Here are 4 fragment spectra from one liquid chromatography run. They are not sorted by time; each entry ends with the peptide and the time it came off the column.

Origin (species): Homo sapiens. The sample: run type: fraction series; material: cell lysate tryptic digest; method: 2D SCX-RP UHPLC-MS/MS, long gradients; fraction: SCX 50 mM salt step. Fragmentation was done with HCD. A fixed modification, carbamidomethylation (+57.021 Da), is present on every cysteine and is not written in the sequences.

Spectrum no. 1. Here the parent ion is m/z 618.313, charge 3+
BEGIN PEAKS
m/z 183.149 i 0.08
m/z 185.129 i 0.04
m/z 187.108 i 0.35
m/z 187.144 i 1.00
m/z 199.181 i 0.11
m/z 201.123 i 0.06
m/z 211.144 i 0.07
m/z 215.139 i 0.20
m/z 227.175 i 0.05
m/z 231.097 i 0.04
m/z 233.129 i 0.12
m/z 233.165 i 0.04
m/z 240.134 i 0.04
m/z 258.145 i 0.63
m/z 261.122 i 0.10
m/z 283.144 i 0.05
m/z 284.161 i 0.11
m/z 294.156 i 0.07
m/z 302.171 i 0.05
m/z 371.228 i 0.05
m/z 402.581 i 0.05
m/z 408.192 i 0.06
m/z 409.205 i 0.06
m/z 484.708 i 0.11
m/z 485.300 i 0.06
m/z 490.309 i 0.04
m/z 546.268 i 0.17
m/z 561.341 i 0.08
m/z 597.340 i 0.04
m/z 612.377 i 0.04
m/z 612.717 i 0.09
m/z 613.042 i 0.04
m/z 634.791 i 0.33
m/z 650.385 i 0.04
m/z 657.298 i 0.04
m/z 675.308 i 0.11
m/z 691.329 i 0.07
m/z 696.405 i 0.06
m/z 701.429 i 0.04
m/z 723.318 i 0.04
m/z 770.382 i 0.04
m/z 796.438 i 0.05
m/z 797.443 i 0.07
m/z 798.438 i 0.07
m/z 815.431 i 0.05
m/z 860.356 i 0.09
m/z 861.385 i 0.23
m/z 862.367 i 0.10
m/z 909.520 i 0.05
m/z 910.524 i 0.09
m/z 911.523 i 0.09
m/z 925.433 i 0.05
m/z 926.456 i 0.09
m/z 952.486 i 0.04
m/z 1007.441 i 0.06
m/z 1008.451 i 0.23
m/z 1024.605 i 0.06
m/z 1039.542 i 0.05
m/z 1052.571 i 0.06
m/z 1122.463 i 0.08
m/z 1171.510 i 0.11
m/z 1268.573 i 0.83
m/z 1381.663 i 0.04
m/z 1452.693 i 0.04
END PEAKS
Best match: TLSVALPYFWEHFDK
Certainty: firm
Ions assigned: [(409.205, "y3"), (546.268, "y4"), (675.308, "y5"), (861.385, "y6"), (1008.451, "y7"), (1171.510, "y8"), (1268.573, "y9"), (634.791, "y9++"), (1381.663, "y10"), (691.329, "y10++"), (1452.693, "y11"), (215.139, "b2"), (302.171, "b3"), (657.298, "y5-H2O"), (284.161, "b3-H2O"), (187.144, "a2"), (183.149, "LP-CO internal"), (185.129, "AL internal"), (187.108, "SV internal"), (201.123, "LS internal"), (211.144, "LP internal"), (233.129, "PY-CO internal"), (240.134, "SVA-H2O internal"), (258.145, "SVA internal"), (261.122, "PY internal"), (371.228, "LSVA internal"), (408.192, "PYF internal"), (723.318, "PYFWE internal")]
Elution time: 139.3 minutes

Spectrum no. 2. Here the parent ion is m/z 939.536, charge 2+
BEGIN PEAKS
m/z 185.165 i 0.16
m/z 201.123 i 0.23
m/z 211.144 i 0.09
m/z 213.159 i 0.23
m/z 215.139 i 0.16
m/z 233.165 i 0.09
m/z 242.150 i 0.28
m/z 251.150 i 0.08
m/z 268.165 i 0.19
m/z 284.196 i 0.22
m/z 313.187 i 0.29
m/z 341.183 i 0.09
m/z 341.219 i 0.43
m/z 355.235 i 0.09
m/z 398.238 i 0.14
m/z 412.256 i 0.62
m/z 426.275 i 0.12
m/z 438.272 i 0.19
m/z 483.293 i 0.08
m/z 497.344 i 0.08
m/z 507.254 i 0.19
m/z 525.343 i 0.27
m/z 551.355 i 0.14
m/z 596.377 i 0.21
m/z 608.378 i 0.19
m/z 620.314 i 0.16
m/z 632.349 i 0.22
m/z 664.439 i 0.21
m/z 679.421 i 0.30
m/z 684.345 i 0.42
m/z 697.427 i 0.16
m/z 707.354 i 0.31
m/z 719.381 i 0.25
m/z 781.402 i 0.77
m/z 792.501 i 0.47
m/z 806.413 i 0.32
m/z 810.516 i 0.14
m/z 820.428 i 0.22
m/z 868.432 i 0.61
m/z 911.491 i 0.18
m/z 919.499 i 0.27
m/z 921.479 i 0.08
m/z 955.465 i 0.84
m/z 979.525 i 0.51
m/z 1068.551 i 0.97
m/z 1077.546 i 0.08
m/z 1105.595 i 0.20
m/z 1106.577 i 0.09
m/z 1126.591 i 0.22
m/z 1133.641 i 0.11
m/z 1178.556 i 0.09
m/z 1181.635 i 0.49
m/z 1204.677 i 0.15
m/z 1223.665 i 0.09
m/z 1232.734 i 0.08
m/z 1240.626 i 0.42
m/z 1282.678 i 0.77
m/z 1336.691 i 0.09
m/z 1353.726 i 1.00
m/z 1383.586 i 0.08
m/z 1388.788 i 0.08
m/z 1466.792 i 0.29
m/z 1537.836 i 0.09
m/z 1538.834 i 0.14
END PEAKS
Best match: VLQALATLLSSPHGGALVM
Certainty: firm
Ions assigned: [(684.345, "y7"), (781.402, "y8"), (868.432, "y9"), (955.465, "y10"), (1068.551, "y11"), (1181.635, "y12"), (1282.678, "y13"), (1353.726, "y14"), (1466.792, "y15"), (1537.836, "y16"), (213.159, "b2"), (341.219, "b3"), (412.256, "b4"), (525.343, "b5"), (596.377, "b6"), (697.427, "b7"), (810.516, "b8"), (1388.788, "b14"), (679.421, "b7-H2O"), (792.501, "b8-H2O"), (185.165, "a2"), (497.344, "a5"), (201.123, "LS internal"), (215.139, "TL internal"), (242.150, "LQ internal"), (284.196, "ALV internal"), (313.187, "LQA internal"), (1538.834, "y16 M+1")]
Elution time: 156.0 minutes

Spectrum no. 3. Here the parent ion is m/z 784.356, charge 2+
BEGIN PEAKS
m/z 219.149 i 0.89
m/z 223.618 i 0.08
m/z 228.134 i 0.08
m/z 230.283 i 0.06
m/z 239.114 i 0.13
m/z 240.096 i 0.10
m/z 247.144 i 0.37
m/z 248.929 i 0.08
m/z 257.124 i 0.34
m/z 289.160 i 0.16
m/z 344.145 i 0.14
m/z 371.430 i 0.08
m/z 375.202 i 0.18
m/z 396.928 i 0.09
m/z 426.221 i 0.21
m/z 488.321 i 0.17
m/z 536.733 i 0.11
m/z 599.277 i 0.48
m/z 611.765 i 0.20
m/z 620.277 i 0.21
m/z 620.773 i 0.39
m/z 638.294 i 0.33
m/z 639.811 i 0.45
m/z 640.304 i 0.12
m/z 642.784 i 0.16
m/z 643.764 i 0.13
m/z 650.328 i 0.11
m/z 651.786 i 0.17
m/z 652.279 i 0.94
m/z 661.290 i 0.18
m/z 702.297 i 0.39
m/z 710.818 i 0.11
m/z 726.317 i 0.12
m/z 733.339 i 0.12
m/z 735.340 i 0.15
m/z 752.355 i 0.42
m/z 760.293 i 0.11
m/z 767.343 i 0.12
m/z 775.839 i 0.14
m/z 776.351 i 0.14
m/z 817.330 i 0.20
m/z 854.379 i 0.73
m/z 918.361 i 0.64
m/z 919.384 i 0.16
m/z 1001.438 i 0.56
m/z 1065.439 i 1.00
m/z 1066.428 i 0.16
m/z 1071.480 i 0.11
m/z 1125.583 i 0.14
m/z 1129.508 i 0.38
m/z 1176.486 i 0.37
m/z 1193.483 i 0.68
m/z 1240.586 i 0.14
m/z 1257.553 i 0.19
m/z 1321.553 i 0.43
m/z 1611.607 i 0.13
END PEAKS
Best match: FVQQFTDM(+15.99)EHNR
Certainty: firm
Ions assigned: [(289.160, "y2"), (426.221, "y3"), (702.297, "y5"), (817.330, "y6"), (918.361, "y7"), (1065.439, "y8"), (1193.483, "y9"), (1321.553, "y10"), (661.290, "y10++"), (710.818, "y11++"), (247.144, "b2"), (375.202, "b3"), (650.328, "b5"), (854.379, "y7-CH4SO"), (1001.438, "y8-CH4SO"), (1176.486, "y9-NH3"), (1257.553, "y10-CH4SO"), (652.279, "y10-H2O++"), (219.149, "a2"), (752.355, "precursor-CH4SO++"), (775.839, "precursor-NH3++"), (228.134, "VQ internal"), (257.124, "QQ internal")]
Elution time: 46.9 minutes

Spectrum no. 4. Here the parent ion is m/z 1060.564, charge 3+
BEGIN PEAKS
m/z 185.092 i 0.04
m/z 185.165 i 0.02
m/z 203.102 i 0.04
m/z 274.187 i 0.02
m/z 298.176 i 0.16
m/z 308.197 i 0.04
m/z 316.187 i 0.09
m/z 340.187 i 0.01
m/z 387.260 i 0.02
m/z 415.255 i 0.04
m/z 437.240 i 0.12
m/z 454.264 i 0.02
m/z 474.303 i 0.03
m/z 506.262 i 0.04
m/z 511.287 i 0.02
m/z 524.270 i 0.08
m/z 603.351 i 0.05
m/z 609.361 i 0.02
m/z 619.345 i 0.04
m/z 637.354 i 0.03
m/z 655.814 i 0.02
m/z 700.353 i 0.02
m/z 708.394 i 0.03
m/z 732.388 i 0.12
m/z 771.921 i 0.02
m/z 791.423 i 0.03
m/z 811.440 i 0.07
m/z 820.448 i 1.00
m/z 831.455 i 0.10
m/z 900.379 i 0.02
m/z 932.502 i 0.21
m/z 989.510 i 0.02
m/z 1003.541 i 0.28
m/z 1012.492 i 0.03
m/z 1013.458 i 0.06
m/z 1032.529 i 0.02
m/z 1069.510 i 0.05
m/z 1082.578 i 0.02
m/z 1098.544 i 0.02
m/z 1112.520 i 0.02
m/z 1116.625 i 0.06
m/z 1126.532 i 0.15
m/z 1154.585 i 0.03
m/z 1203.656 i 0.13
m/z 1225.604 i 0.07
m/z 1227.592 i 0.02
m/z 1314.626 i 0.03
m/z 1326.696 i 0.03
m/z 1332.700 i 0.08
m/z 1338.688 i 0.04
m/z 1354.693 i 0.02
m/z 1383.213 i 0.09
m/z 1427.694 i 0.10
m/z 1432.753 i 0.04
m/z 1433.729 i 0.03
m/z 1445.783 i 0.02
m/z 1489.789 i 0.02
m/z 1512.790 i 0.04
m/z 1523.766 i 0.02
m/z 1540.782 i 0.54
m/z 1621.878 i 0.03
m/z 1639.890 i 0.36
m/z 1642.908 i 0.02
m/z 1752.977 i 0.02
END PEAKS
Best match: TTLVGGPEYVHCLLPPLESLATVEETVVR
Certainty: firm
Ions assigned: [(274.187, "y2"), (474.303, "y4"), (603.351, "y5"), (732.388, "y6"), (831.455, "y7"), (932.502, "y8"), (1003.541, "y9"), (1116.625, "y10"), (1203.656, "y11"), (1332.700, "y12"), (1445.783, "y13"), (771.921, "y14++"), (1639.890, "y15"), (820.448, "y15++"), (1752.977, "y16"), (1354.693, "y24++"), (1383.213, "y25++"), (1432.753, "y26++"), (203.102, "b2"), (316.187, "b3"), (415.255, "b4"), (1154.585, "b11"), (1427.694, "b13"), (1540.782, "b14"), (1032.529, "b19++"), (1621.878, "y15-H2O"), (811.440, "y15-H2O++"), (185.092, "b2-H2O"), (298.176, "b3-H2O"), (454.264, "b5-H2O"), (511.287, "b6-H2O"), (387.260, "a4"), (1512.790, "a14"), (308.197, "LPP internal"), (340.187, "PLE internal"), (437.240, "PPLE internal"), (524.270, "PPLES internal"), (637.354, "PPLESL internal")]
Elution time: 161.7 minutes